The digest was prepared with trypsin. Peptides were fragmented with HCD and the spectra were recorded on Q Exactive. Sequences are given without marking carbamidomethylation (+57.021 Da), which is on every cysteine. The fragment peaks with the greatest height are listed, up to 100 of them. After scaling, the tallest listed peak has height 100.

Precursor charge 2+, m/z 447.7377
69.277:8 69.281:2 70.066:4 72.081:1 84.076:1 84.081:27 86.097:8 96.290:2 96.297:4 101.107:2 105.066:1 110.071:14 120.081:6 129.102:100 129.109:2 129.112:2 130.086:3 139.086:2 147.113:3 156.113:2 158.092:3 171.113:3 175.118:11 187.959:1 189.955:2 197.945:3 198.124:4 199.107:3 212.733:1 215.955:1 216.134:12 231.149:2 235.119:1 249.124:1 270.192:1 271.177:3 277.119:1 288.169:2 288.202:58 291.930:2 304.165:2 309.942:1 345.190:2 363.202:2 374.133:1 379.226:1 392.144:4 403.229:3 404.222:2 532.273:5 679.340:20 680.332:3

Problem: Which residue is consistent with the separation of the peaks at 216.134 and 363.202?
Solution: A difference of 147.068 is observed; it matches phenylalanine (F), residue mass 147.068.

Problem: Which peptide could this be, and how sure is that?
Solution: SKFEDIR
Posterior probability: 99%

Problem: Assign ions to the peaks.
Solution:
84.081 → immonium K-17
86.097 → immonium L/I
101.107 → immonium K
120.081 → immonium F
129.112 → immonium R
158.092 → y1-17
175.118 → y1
198.124 → b2-18
199.107 → b2-17
216.134 → b2
249.124 → int. FE-28
270.192 → y2-18
271.177 → y2-17
277.119 → int. FE
288.202 → y2
345.190 → b3-18
363.202 → b3
374.133 → int. FED-18
392.144 → int. FED
403.229 → y3
404.222 → y6(2+)
532.273 → y4
679.340 → y5

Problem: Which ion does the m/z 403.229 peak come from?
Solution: The peak at m/z 403.229 comes from y3, that is, the last 3 residues (DIR), charge 1+.